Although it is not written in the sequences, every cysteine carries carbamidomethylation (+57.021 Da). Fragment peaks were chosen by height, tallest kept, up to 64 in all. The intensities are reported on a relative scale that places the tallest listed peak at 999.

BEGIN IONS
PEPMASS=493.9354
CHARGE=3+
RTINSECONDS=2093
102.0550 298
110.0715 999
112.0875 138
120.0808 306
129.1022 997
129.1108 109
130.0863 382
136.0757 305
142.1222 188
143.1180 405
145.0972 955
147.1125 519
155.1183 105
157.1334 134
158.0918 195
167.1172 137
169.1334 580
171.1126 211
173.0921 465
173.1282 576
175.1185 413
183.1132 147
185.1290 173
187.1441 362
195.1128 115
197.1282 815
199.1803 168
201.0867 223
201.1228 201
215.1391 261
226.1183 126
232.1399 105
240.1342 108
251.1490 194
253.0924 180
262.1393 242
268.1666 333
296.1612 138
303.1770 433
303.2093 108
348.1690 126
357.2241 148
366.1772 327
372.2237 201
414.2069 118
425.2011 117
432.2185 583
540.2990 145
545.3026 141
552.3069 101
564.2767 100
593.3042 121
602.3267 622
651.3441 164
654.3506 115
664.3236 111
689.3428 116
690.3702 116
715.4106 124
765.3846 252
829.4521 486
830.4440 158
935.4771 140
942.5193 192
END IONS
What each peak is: 175.1185 y1, 232.1399 y2, 303.1770 y3, 432.2185 y4, 545.3026 y5, 602.3267 y6, 715.4106 y7, 829.4521 y8, 942.5193 y9, 540.2990 y10(2+), 654.3506 y12(2+), 173.0921 b2, 651.3441 b6, 765.3846 b7, 935.4771 b9, 158.0918 y1-NH3, 414.2069 y4-H2O, 268.1666 b3-H2O, 145.0972 a2, 366.1772 int LDH, 102.0550 immonium E, 110.0715 immonium H, 112.0875 immonium R-NH3
Sequences that fit:
* TALDHLNLGLEAGR, 0.99
Formula: C63H106N20O21; Theoretical neutral mass: 1478.7841 Da; Bonds covered: 11 of 13; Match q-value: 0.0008; Protein: ABC transporter, ATP-binding protein (HMP0721_0133, E6MDQ1); Position in protein: 19-32; Order taken from the database: T1-A2, L3-D4

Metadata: The study covers Anaerostipes caccae and Pseudoramibacter alactolyticus. Protein digestion was performed with trypsin. The mass spectrometer used was Q Exactive, with HCD as the fragmentation method.